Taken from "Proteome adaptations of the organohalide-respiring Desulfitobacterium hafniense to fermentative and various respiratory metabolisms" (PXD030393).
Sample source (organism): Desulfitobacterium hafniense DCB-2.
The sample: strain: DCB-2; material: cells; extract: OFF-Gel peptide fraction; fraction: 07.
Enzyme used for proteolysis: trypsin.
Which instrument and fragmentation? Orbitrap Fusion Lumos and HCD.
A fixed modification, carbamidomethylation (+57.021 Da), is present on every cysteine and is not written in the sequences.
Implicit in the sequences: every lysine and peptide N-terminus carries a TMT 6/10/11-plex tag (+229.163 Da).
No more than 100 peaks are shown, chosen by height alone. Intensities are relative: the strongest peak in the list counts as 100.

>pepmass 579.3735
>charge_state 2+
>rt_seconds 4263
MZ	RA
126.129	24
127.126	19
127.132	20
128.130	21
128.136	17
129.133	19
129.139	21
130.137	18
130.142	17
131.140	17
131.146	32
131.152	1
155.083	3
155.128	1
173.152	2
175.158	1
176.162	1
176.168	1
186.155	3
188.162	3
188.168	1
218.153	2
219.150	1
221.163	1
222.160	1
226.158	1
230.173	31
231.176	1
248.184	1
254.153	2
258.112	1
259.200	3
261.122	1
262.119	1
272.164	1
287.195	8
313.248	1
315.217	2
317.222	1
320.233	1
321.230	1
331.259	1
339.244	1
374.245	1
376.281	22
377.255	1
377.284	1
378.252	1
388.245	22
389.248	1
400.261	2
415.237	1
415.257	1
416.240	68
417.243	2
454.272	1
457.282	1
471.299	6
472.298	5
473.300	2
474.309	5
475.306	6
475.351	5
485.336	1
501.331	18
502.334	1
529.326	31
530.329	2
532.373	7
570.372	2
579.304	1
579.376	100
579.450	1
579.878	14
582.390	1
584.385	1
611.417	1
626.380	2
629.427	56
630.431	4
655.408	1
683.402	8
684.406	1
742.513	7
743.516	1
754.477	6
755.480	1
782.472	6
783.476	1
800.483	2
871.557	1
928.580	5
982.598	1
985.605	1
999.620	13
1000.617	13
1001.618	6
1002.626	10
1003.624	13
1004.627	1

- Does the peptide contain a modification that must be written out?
  No reportable modification.

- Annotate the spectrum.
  [(376.281, "y1 +K"), (475.351, "y2 +V"), (532.373, "y3 +G"), (629.427, "y4 +P"), (315.217, "y4 2+"), (742.513, "y5 +L"), (871.557, "y6 +E"), (287.195, "b1 +G"), (416.240, "b2 +E"), (529.326, "b3 +L"), (626.380, "b4 +P"), (683.402, "b5 +G"), (782.472, "b6 +V"), (611.417, "y4-H2O"), (259.200, "a1"), (388.245, "a2"), (501.331, "a3"), (655.408, "a5"), (754.477, "a6"), (570.372, "precursor-H2O 2+"), (579.376, "precursor 2+"), (155.083, "internal-PG"), (254.153, "internal-PGV"), (230.173, "whole tag"), (126.129, "tag reporter"), (127.126, "tag reporter"), (127.132, "tag reporter"), (128.130, "tag reporter"), (128.136, "tag reporter"), (129.133, "tag reporter"), (129.139, "tag reporter"), (130.137, "tag reporter"), (130.142, "tag reporter"), (131.140, "tag reporter"), (131.146, "tag reporter"), (131.152, "tag reporter"), (231.176, "whole tag M+1"), (377.284, "y1 M+1"), (389.248, "a2 M+1"), (417.243, "b2 M+1"), (502.334, "a3 M+1"), (530.329, "b3 M+1"), (579.878, "precursor 2+ M+1"), (630.431, "y4 M+1"), (684.406, "b5 M+1"), (743.516, "y5 M+1"), (755.480, "a6 M+1"), (783.476, "b6 M+1")]

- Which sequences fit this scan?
  GELPGVK, 99%

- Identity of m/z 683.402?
  The signal at m/z 683.402 is annotated b5: the first 5 residues (GELPG), charge 1+.

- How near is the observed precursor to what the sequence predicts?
  The deviation from the calculated m/z of 579.3684 is +8.9 ppm.

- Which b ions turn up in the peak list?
  b1, b2, b3, b4, b5 and b6.

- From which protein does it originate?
  Small ribosomal subunit protein uS14 (rpsZ, B8G1X9), residues 51 to 57.